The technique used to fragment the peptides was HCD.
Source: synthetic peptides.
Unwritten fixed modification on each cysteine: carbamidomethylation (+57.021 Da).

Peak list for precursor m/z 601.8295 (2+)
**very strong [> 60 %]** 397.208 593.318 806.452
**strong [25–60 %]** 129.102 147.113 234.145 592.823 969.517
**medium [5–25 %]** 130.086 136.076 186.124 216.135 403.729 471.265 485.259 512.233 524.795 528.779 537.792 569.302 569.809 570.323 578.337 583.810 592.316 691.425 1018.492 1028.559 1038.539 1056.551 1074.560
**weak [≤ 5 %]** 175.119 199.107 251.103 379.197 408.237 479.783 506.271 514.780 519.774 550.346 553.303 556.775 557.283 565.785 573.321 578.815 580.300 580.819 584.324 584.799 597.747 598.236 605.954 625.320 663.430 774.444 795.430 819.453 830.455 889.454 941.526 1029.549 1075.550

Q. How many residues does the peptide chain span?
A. It contains 11 residues.

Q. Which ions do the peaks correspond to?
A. 147.113 is y1; 234.145 is y2; 397.208 is y3; 512.233 is y4; 625.320 is y5; 795.430 is y7; 524.795 is y9(2+); 553.303 is y10(2+); 408.237 is b4; 578.337 is b6; 691.425 is b7; 806.452 is b8; 403.729 is b8(2+); 969.517 is b9; 485.259 is b9(2+); 1056.551 is b10; 528.779 is b10(2+); 129.102 is y1-H2O; 130.086 is y1-NH3; 216.135 is y2-H2O; 379.197 is y3-H2O; 1038.539 is b10-H2O; 519.774 is b10-H2O(2+); 550.346 is a6; 663.430 is a7; 941.526 is a9; 1028.559 is a10; 592.823 is prec-H2O(2+); 593.318 is prec-NH3(2+); 251.103 is int(YS); 136.076 is Y immonium

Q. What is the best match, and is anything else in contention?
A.
1. PGPRAVIDYSK - 99%